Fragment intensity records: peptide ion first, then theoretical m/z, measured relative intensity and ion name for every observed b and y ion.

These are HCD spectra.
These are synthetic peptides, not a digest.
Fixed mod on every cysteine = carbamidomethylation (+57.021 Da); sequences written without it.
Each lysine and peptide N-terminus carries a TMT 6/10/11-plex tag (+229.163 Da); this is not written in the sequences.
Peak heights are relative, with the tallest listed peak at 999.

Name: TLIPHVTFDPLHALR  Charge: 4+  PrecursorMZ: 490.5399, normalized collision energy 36
-----
* 175.119 [360] y1
* 248.653 [400] y4++
* 288.203 [160] y2
* 305.195 [40] y5++
* 331.218 [80] b1
* 353.722 [330] y6++
* 359.240 [400] y3
* 396.252 [480] b5++
* 411.235 [40] y7++
* 444.302 [500] b2
* 445.787 [160] b6++
* 484.769 [40] y8++
* 496.299 [899] y4
* 535.293 [70] y9++
* 557.386 [999] b3
* 569.845 [30] b8++
* 609.383 [130] y5
* 627.358 [490] b9++
* 654.439 [60] b4
* 675.885 [50] b10++
* 706.436 [380] y6
* 791.498 [70] b5
* 821.463 [90] y7
* 968.531 [30] y8
* 1069.579 [50] y9
-----

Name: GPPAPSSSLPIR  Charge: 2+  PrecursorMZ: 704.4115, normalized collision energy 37
-----
* 175.119 [999] y1
* 287.192 [959] b1
* 384.244 [220] b2
* 385.256 [350] y3
* 428.748 [150] y8++
* 481.297 [70] b3
* 498.340 [140] y4
* 512.793 [100] y10++
* 552.334 [859] b4
* 561.319 [380] y11++
* 672.404 [220] y6
* 736.419 [80] b6
* 759.436 [110] y7
* 823.451 [130] b7
* 856.489 [589] y8
* 910.483 [450] b8
* 927.526 [180] y9
* 1023.567 [430] b9
* 1024.579 [709] y10
* 1121.631 [769] y11
-----

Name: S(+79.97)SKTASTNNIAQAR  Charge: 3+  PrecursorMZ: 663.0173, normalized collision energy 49
-----
* 175.119 [999] y1
* 246.156 [390] y2
* 374.215 [100] y3
* 397.169 [40] b1
* 445.252 [230] y4
* 558.336 [130] y5
* 658.337 [50] b8++
* 672.379 [110] y6
* 786.422 [70] y7
* 887.469 [60] y8
* 974.501 [110] y9
* 1045.538 [80] y10
* 1146.586 [70] y11
-----

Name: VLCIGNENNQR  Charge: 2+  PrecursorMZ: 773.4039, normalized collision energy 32
-----
* 175.119 [340] y1
* 303.178 [90] y2
* 329.239 [999] b1
* 417.220 [60] y3
* 442.323 [509] b2
* 531.263 [260] y4
* 602.353 [430] b3
* 660.306 [50] y5
* 715.437 [240] b4
* 772.459 [150] b5
* 831.370 [340] y7
* 886.502 [120] b6
* 944.454 [160] y8
* 1015.544 [120] b7
* 1104.485 [220] y9
* 1129.587 [40] b8
* 1217.569 [340] y10
* 1243.630 [40] b9
-----

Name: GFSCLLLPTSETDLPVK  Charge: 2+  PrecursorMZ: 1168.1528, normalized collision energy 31
-----
* 287.192 [10] b1
* 376.276 [143] y1
* 434.260 [41] b2
* 521.292 [31] b3
* 572.397 [479] y3
* 681.323 [92] b4
* 685.481 [377] y4
* 794.407 [224] b5
* 800.508 [31] y5
* 901.556 [71] y6
* 907.491 [612] b6
* 1020.575 [999] b7
* 1030.598 [31] y7
* 1117.630 [51] y8
* 1218.678 [61] y9
* 1305.707 [10] b10
* 1315.731 [775] y10
* 1428.815 [163] y11
* 1434.750 [41] b11
* 1535.798 [10] b12
* 1541.899 [71] y12
* 1650.825 [173] b13
* 1654.983 [20] y13
* 1763.909 [92] b14
* 1815.014 [10] y14
* 1902.046 [10] y15
* 1960.030 [20] b16
-----

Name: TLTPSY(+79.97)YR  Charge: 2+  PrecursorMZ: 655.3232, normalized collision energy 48
-----
* 175.119 [999] y1
* 331.218 [879] b1
* 338.182 [210] y2
* 383.152 [20] y5++
* 444.302 [629] b2
* 545.350 [729] b3
* 581.212 [90] y3
* 668.244 [40] y4
* 729.434 [180] b5
* 765.297 [360] y5
* 866.344 [60] y6
* 979.428 [60] y7
-----

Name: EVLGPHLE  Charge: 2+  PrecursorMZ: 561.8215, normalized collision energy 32
-----
* 148.060 [20] y1
* 261.145 [60] y2
* 359.213 [40] b1
* 398.203 [50] y3
* 431.753 [999] b6++
* 458.281 [90] b2
* 488.295 [140] b7++
* 495.256 [30] y4
* 552.278 [40] y5
* 571.365 [140] b3
* 628.387 [959] b4
* 665.362 [20] y6
* 725.440 [160] b5
* 862.498 [100] b6
-----

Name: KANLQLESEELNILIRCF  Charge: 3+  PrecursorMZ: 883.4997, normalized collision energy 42
-----
* 166.086 [20] y1
* 294.218 [80] b1++
* 326.117 [90] y2
* 329.736 [100] b2++
* 386.758 [759] b3++
* 443.300 [330] b4++
* 482.218 [120] y3
* 507.329 [999] b5++
* 563.871 [250] b6++
* 587.428 [130] b1
* 595.302 [90] y4
* 628.392 [290] b7++
* 658.465 [60] b2
* 671.908 [120] b8++
* 708.386 [130] y5
* 736.430 [130] b9++
* 772.508 [180] b3
* 800.951 [170] b10++
* 821.470 [80] y6
* 885.592 [100] b4
* 914.514 [40] b12++
* 935.513 [140] y7
* 1013.651 [100] b5
* 1048.597 [120] y8
* 1126.735 [20] b6
* 1177.640 [90] y9
* 1255.777 [20] b7
* 1306.682 [40] y10
* 1393.714 [80] y11
* 1522.757 [40] y12
* 1635.841 [20] y13
-----

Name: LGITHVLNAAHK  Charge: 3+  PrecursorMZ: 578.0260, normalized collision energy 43
-----
* 257.171 [190] y2++
* 292.690 [50] y3++
* 328.208 [20] y4++
* 343.254 [80] b1
* 376.237 [509] b5++
* 376.276 [470] y1
* 385.230 [20] y5++
* 400.276 [180] b2
* 425.771 [160] b6++
* 441.772 [20] y6++
* 482.313 [40] b7++
* 491.306 [10] y7++
* 513.335 [599] y2
* 539.335 [70] b8++
* 574.853 [40] b9++
* 584.372 [200] y3
* 614.407 [999] b4
* 655.409 [120] y4
* 751.466 [220] b5
* 769.452 [140] y5
* 850.535 [40] b6
* 882.536 [90] y6
* 981.604 [20] y7
* 1077.662 [20] b8
-----

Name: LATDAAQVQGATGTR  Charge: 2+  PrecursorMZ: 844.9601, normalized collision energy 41
-----
* 175.119 [579] y1
* 276.167 [70] y2
* 333.188 [160] y3
* 343.254 [999] b1
* 414.291 [500] b2
* 434.236 [130] y4
* 505.273 [80] y5
* 515.339 [150] b3
* 562.294 [200] y6
* 630.366 [949] b4
* 690.353 [130] y7
* 701.403 [529] b5
* 772.440 [420] b6
* 900.499 [400] b7
* 917.480 [70] y9
* 988.517 [100] y10
* 999.567 [80] b8
* 1059.554 [599] y11
* 1127.626 [30] b9
* 1174.581 [90] y12
* 1184.647 [20] b10
* 1275.629 [100] y13
* 1346.666 [170] y14
-----